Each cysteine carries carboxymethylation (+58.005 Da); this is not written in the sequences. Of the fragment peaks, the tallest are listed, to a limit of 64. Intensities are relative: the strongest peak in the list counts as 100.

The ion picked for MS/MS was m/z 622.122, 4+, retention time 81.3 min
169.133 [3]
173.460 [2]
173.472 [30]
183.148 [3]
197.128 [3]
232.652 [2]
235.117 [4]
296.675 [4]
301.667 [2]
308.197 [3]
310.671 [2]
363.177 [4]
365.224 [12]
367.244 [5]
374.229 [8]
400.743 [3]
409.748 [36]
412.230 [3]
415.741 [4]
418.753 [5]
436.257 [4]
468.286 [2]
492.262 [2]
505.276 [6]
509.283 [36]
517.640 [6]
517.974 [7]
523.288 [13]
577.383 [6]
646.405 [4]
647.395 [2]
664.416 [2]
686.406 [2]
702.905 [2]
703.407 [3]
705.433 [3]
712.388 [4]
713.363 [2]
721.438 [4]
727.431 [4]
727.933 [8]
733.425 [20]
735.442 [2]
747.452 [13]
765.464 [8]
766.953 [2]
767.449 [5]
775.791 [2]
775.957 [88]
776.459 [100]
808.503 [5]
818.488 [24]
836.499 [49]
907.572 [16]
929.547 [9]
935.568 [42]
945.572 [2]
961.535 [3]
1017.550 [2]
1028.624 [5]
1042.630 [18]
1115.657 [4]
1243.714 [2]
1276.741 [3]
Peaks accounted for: 169.13 is internal VP-28, 197.13 is internal VP, 232.65 is b4^2, 235.12 is internal PH, 308.20 is internal PIP, 363.18 is internal PHQ, 367.24 is b3, 374.23 is b7-18^2, 409.75 is y7^2, 412.23 is y3, 418.75 is b8^2, 436.26 is internal PPIQ, 468.29 is b9^2, 509.28 is y4, 517.64 is y14^3, 517.97 is y14^3+i, 523.29 is internal PPIQS, 577.38 is b5, 646.41 is b6-18, 664.42 is b6, 721.44 is y6, 727.43 is y13^2, 747.45 is b7-18, 765.46 is b7, 766.95 is y14-18^2, 767.45 is y14-17^2, 775.96 is y14^2, 776.46 is y14^2+i, 808.50 is a8, 818.49 is y7, 836.50 is b8, 907.57 is a9, 935.57 is b9, 1028.62 is y9, 1115.66 is y10, 1243.71 is y11
Match: RPIPISTAVPPIQSPLPVIPHQK
How sure: secure, 99%
Other candidates: -
Formula: C116H193N31O29; Calculated monoisotopic mass: 2484.4580 Da; Explained intensity: 77%; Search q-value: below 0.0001; Precursor neutral mass: 2484.459 Da

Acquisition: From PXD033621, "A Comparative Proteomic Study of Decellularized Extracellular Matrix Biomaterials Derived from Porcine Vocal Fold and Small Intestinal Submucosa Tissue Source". Origin (species): Sus scrofa. Conditions of this sample: material: vocal fold; treatment: native (not decellularized). Cleaved with trypsin. For these measurements the instrument was Orbitrap Fusion.